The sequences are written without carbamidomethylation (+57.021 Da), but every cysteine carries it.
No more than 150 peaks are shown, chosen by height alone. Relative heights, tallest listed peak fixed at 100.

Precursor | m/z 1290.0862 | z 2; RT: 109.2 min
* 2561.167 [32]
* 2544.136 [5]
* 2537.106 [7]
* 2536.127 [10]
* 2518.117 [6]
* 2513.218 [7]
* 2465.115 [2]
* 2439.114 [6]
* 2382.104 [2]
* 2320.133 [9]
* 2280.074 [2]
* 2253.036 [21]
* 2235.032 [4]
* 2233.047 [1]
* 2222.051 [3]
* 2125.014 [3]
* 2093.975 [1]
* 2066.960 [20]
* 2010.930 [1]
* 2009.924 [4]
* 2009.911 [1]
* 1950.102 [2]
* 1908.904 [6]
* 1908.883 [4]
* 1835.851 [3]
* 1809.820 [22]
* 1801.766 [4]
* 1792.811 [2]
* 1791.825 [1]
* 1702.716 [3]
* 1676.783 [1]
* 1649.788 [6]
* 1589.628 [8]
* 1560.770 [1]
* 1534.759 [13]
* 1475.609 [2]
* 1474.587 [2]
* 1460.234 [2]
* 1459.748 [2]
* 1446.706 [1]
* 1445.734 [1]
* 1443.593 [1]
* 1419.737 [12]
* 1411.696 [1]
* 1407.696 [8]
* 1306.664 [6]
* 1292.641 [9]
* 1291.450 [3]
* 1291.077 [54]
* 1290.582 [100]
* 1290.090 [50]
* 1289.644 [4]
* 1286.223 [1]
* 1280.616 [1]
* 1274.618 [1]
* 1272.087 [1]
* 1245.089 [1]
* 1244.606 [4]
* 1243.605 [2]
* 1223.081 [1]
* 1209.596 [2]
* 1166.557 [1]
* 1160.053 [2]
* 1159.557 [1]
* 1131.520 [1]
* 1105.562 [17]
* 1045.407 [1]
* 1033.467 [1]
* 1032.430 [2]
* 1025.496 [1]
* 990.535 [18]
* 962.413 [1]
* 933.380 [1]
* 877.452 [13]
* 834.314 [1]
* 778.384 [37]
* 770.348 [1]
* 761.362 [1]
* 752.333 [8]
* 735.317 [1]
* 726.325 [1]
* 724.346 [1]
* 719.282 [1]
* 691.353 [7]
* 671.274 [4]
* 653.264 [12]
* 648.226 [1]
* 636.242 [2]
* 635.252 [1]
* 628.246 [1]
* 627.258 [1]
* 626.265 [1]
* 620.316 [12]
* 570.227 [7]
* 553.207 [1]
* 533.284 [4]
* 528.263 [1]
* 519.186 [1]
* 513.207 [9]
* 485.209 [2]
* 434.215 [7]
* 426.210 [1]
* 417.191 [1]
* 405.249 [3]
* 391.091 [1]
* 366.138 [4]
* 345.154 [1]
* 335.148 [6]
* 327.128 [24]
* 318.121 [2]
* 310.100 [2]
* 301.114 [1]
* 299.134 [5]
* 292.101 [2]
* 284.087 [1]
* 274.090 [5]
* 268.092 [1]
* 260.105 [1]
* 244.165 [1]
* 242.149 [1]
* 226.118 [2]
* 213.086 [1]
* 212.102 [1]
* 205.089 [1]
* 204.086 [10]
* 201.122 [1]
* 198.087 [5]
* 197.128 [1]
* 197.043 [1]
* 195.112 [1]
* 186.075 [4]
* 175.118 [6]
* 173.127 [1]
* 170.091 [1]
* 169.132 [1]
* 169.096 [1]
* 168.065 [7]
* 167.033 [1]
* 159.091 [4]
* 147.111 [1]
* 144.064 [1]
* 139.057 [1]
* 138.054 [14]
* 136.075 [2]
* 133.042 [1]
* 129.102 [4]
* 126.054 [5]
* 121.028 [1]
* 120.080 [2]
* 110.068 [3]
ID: [Delta:H(2)C(2)]-NGEWGTVCDDKWDLVSASVVCR
P(correct): 90%
Modifications: an acetaldehyde adduct on the N-terminus; Calculated mass: 2578.1581 Da; Precursor mass error: -0.1 ppm; Intensity explained: 43%; Bonds covered: 20 of 21; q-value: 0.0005; Protein: Lysyl oxidase homolog 2 (LOXL2, Q9Y4K0); Protein's organism: Homo sapiens; Stretches of unproven order: K11-W12
Annotation: imm(C(cam)) at 133.042; imm(W) at 159.091; a2 at 170.091; internal TV-CO at 173.127; y1 at 175.118; b2 at 198.087; internal TV at 201.122; internal VC at 260.105; a3 at 299.134; b3-NH3 at 310.100; y2-NH3 at 318.121; b3 at 327.128; y2 at 335.148; internal WGT at 345.154; internal CDD at 391.091; y3-NH3 at 417.191; y3 at 434.215; a4 at 485.209; b4 at 513.207; internal CDDK at 519.186; y4 at 533.284; b5-NH3 at 553.207; b5 at 570.227; y5 at 620.316; b6-H2O at 653.264; b6 at 671.274; y6 at 691.353; b7-H2O at 752.333; y7-NH3 at 761.362; b7 at 770.348; y7 at 778.384; y8 at 877.452; y9 at 990.535; b9 at 1045.407; y10 at 1105.562; y11-NH3 at 1274.618; y12 at 1419.737; b12 at 1474.587; y13 at 1534.759; b13 at 1589.628; y14 at 1649.788; b14 at 1702.716; b15 at 1801.766; y15 at 1809.820; y16 at 1908.883; y17 at 2009.924; y17 13C at 2010.930; y18 at 2066.960; y19-H2O at 2235.032; y19 at 2253.036; y21 at 2439.114

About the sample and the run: This sample is of Homo sapiens origin. The study asks which proteins glioblastoma cells secrete under hypoxia in a PERK-dependent way. Conditioned serum-free media from LN308 cells were collected after 72 h under hypoxia or normoxia, with or without the PERK inhibitor GSK2606414, and analysed by label-free shotgun proteomics. Sample conditions: strain: LN308 glioblastoma cell line; material: conditioned medium (secretome); medium: serum-free DMEM; extract: ethanol-precipitated proteins, tryptic digest. Proteolysis: trypsin. Which instrument? Q Exactive.